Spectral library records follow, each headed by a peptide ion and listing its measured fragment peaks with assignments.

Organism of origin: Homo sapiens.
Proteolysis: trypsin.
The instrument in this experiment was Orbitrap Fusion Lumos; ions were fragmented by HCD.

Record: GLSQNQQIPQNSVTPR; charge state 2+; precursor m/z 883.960
143.118,19 <a2>
171.112,26 <b2>
175.119,18 <y1>
216.098,48 <internal SQ>
243.109,43 <internal QN>
272.172,96 <y2>
330.143,22 <internal SQN>
354.142,24
371.169,46 <internal QNQ>
373.221,54 <y3>
458.201,18 <internal SQNQ>
483.221,20 <b5-NH3>
500.247,26 <b5>
559.321,35 <y5>
572.338,40
586.264,16
594.266,16
611.276,36 <b6-NH3>
627.308,16 <internal PQNSVT>
628.304,21 <b6>
673.362,35 <y6>
721.328,17
722.314,17
724.369,18
739.338,35 <b7-NH3>
801.417,21 <y7>
819.408,18
852.421,24 <b8-NH3>
854.444,36
869.451,20 <b8>
880.454,29 <y8-H2O>
881.449,46 <y8-NH3>
898.473,1000 <y8>
994.507,17
1011.559,161 <y9>
1122.599,23 <y10-NH3>
1139.614,130 <y10>
1250.645,16 <y11-NH3>
1267.670,48 <y11>
1381.711,69 <y12>
Est. probability: 99%

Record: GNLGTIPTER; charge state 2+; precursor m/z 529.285
127.050,97
127.087,71
129.102,147
136.075,180
155.045,142 <b2-NH3>
155.082,59
172.072,588 <b2>
173.092,117
175.119,267 <y1>
181.097,53
187.145,58
201.087,80
240.135,61
244.166,105
257.161,55 <a3>
268.128,54 <b3-NH3>
285.156,66 <b3>
297.157,53
325.151,56 <b4-NH3>
339.239,62
408.190,93
458.301,74
485.239,168 <y4-NH3>
493.278,120
502.263,1000 <y4>
519.761,53
520.777,88 <precursor-NH3^2+>
521.275,110 <precursor-NH3^2+ iso1>
522.270,75
549.275,55
615.349,224 <y5>
716.395,287 <y6>
755.405,176 <y7-H2O>
773.416,892 <y7>
775.377,200
799.413,81
858.484,81
868.485,62 <y8-H2O>
886.497,167 <y8>
943.476,90
Est. probability: 99%